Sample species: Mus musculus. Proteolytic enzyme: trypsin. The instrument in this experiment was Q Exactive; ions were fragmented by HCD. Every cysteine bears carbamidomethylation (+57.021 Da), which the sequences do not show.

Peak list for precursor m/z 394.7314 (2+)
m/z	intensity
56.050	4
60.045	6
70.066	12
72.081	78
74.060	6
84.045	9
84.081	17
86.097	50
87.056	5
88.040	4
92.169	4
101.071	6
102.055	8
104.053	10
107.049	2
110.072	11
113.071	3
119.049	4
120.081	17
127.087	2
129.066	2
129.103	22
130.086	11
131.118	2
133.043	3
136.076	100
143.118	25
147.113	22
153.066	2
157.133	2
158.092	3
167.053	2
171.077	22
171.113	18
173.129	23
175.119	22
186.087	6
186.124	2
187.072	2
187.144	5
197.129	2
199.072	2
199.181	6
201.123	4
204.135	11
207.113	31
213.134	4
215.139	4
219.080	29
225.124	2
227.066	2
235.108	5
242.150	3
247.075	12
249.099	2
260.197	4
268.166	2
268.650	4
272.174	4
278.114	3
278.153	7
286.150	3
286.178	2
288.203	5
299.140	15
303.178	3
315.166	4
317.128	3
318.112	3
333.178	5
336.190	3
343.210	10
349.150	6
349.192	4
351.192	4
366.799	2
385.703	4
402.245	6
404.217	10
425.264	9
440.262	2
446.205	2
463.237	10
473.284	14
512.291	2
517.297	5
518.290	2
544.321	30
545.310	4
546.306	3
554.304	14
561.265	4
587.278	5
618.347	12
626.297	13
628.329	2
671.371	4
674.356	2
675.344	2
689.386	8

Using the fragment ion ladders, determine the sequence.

Precursor record: m/z 394.7314 | charge 2+ | neutral mass 787.448 Da.

We read the y series from the C-terminus, starting from water plus a proton (19.018):
y1 147.113: +128.095 = K
y2 204.135: +57.022 = G
y3 333.178: +129.043 = E
y4 404.217: +71.039 = A
y5 517.297: +113.080 = L/I
y6 618.347: +101.050 = T
y7 689.386: +71.039 = A
Final y -> MH+: 99.07 = V

The matched sequence, VATLAEGK, has a theoretical mass of 787.444 Da. The mass differences alone cannot distinguish L from I.

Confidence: 99%
Marked peaks: 72.081: imm. V | 74.060: imm. T | 84.045: imm. E-H2O | 84.081: imm. K-NH3 | 86.097: imm. L/I | 102.055: imm. E | 129.103: y1-H2O | 130.086: y1-NH3 | 143.118: a2 | 147.113: y1 | 171.113: b2 | 186.124: y2-H2O | 204.135: y2 | 268.166: internal ATL-H2O | 286.178: internal ATL | 315.166: y3-H2O | 333.178: y3 | 336.190: y7-H2O^2 | 404.217: y4 | 517.297: y5 | 618.347: y6 | 671.371: y7-H2O | 689.386: y7